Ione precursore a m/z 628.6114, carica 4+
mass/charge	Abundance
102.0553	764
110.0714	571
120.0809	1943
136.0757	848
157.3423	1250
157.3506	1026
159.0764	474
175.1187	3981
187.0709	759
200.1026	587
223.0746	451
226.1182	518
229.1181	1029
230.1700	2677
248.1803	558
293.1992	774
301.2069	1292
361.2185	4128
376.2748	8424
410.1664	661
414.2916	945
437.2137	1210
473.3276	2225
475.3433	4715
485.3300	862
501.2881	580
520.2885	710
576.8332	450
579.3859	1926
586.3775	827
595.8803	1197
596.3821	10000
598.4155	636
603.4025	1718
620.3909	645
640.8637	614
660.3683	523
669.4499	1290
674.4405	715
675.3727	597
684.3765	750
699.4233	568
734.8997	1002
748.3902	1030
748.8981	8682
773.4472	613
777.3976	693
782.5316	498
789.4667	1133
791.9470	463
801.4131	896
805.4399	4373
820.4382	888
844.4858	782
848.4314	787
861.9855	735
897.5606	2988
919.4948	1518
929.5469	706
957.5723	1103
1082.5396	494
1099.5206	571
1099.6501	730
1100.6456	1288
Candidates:
#1 [TMT6plex]-VGDIGRPDLAGSEILDAQVK[TMT6plex] 99%
Molecular formula: C104[13C]8H189N27[15N]2O35 | Calculated monoisotopic mass: 2510.4110 Da | Share of listed intensity explained: 41% | Bonds covered: 12 of 19 | Precursor neutral mass: 2510.416 Da | Termini: one end was not made by the enzyme
Peak assignments: 102.0553: imm E, 230.1700: cleaved tag, 376.2748: y1+, 475.3433: y2+, 501.2881: b3+, 520.2885: b8++, 576.8332: b9++, 586.3775: y3-NH3+, 603.4025: y3+, 640.8637: b11++, 674.4405: y4+, 675.3727: b12-H2O++, 684.3765: b12++, 748.8981: b13++, 789.4667: y5+, 805.4399: b14++, 861.9855: b15++, 919.4948: b16++

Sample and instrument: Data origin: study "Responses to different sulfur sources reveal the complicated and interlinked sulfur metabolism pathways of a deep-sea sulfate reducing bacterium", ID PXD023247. Sample from Oceanidesulfovibrio marinus. Sample details: run type: fraction series; strain: CS1; material: cells. enzyme=trypsin. Run on Q Exactive Plus, fragmented with HCD.